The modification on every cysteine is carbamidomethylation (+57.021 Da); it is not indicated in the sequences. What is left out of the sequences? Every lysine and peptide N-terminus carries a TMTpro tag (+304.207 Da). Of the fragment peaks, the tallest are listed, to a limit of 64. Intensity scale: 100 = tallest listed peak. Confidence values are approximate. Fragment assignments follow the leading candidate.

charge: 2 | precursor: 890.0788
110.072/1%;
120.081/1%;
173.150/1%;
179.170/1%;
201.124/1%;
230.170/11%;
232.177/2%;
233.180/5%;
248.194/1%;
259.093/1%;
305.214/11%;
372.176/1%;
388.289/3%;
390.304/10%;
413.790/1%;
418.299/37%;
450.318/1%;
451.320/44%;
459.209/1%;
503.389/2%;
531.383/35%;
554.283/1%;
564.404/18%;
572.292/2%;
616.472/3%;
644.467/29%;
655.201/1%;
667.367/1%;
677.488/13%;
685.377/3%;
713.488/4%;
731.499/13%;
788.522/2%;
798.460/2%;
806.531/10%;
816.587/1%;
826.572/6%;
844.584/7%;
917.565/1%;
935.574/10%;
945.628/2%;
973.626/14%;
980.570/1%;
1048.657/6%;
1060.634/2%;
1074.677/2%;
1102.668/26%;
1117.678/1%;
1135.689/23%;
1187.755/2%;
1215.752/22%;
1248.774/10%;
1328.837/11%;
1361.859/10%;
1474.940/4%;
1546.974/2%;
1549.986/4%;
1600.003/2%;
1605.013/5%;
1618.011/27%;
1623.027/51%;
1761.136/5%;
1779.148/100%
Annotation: 201.124 (internal IS) | 259.093 (internal EE) | 305.214 (intact tag) | 372.176 (internal LEE) | 390.304 (a1) | 418.299 (b1) | 451.320 (y1) | 459.209 (internal SLEE) | 503.389 (a2) | 531.383 (b2) | 564.404 (y2) | 616.472 (a3) | 644.467 (b3) | 677.488 (y3) | 713.488 (b4-H2O) | 731.499 (b4) | 788.522 (y4-H2O) | 806.531 (y4) | 816.587 (a5) | 826.572 (b5-H2O) | 844.584 (b5) | 917.565 (y5-H2O) | 935.574 (y5) | 945.628 (a6) | 973.626 (b6) | 1048.657 (y6) | 1074.677 (a7) | 1102.668 (b7) | 1117.678 (y7-H2O) | 1135.689 (y7) | 1187.755 (a8) | 1215.752 (b8) | 1248.774 (y8) | 1328.837 (b9) | 1361.859 (y9) | 1779.148 (prec)
Candidate: LLISLEELIK (secure)
Molecular formula: C71[13C]14H149N13[15N]4O22
Error: +0.9 ppm
Matched intensity: 77%
Bond coverage: 9 of 9
Source protein: Utrophin-like (LOC103053570, A0A9F5J3Y0)
Location: 28-37
Precursor neutral mass: 1778.143 Da
Stretches of unproven order: none

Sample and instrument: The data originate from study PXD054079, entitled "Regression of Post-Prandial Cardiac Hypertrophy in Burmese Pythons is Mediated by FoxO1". Organism(s): Python bivittatus. Sample details: material: heart ventricle tissue; mixed: pooled feeding timepoints (TMT multiplex). Cleaved with trypsin. Instrument used: Q Exactive HF-X. Multiply charged fragments may be listed at their singly charged m/z, since the data were charge-deconvoluted.